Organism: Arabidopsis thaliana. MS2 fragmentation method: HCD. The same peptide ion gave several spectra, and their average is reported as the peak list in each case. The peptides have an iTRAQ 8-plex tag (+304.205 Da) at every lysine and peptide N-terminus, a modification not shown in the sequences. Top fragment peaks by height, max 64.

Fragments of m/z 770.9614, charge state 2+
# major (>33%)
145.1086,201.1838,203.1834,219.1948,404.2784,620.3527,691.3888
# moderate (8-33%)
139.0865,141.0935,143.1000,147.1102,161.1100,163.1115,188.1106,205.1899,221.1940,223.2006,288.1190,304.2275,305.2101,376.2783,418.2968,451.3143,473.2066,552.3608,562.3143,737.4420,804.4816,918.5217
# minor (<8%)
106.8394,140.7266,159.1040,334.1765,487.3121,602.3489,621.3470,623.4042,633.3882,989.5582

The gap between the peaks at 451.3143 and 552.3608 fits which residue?
The peaks are 101.0465 apart, matching threonine (T) with residue mass 101.0477.

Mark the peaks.
451.3143 is y1 | 552.3608 is y2 | 623.4042 is y3 | 737.4420 is y4 | 404.2784 is b1 | 620.3527 is b3 | 691.3888 is b4 | 804.4816 is b5 | 918.5217 is b6 | 989.5582 is b7 | 487.3121 is b2-H2O | 602.3489 is b3-H2O | 376.2783 is a1 | 288.1190 is internal TDA | 305.2101 is cleaved tag | 621.3470 is b3 M+1

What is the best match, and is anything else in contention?
VTDALNATK (99%)

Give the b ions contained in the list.
b1, b3, b4, b5, b6 and b7.

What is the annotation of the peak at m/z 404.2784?
The identity of the m/z 404.2784 peak is b1: the first residue (V), charge 1+.

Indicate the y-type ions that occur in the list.
y1, y2, y3 and y4.

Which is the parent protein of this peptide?
Chaperonin CPN60, mitochondrial (CPN60, P29197), residues 426 to 434; it is shared, with other genes numbering 1.